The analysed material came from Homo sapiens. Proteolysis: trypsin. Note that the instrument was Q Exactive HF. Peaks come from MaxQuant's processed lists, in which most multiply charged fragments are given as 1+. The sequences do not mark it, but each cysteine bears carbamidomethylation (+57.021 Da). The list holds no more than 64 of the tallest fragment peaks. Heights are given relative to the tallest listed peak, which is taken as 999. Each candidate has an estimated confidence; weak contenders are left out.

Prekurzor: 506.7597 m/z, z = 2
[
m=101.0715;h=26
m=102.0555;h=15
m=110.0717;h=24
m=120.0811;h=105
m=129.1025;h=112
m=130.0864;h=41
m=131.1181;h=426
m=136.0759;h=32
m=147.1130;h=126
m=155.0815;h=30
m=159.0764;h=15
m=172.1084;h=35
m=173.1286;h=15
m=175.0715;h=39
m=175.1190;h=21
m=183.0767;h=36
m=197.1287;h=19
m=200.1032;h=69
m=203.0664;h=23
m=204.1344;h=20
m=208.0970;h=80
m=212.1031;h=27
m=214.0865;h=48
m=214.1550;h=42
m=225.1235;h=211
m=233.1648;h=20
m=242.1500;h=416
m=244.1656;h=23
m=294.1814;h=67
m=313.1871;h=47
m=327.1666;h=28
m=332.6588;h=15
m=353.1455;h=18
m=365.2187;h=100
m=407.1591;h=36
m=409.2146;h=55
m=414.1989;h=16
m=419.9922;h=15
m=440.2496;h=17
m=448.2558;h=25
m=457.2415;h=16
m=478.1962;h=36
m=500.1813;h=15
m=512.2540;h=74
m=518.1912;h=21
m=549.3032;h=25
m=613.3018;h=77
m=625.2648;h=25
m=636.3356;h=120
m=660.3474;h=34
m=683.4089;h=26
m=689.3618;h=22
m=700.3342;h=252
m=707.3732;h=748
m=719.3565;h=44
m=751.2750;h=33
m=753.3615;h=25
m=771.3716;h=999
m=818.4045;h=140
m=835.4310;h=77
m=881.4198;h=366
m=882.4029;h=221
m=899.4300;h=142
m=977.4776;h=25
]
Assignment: IQASTM[Oxidation]AFK, probability 0.99
Mods: oxidation on M6
Elemental formula: C44H73N11O14S
Calculated mass: 1011.5059 Da
Precursor mass error: -1.1 ppm
Share of listed intensity explained: 75%
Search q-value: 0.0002
Measured neutral mass: 1011.505 Da
Order not shown by the fragments: none
Peak identities: 147.1130 -> y1, 294.1814 -> y2, 365.2187 -> y3, 512.2540 -> y4, 613.3018 -> y5, 700.3342 -> y6, 771.3716 -> y7, 899.4300 -> y8, 242.1500 -> b2, 313.1871 -> b3, 129.1025 -> y1-H2O, 130.0864 -> y1-NH3, 448.2558 -> y4-CH4SO, 549.3032 -> y5-CH4SO, 636.3356 -> y6-CH4SO, 707.3732 -> y7-CH4SO, 753.3615 -> y7-H2O, 835.4310 -> y8-CH4SO, 881.4198 -> y8-H2O, 882.4029 -> y8-NH3, 225.1235 -> b2-NH3, 214.1550 -> a2, 159.0764 -> int. AS, 172.1084 -> int. QA-CO, 200.1032 -> int. QA, 407.1591 -> int. ASTM[Oxidation], 101.0715 -> Imm-Q, 120.0811 -> Imm-F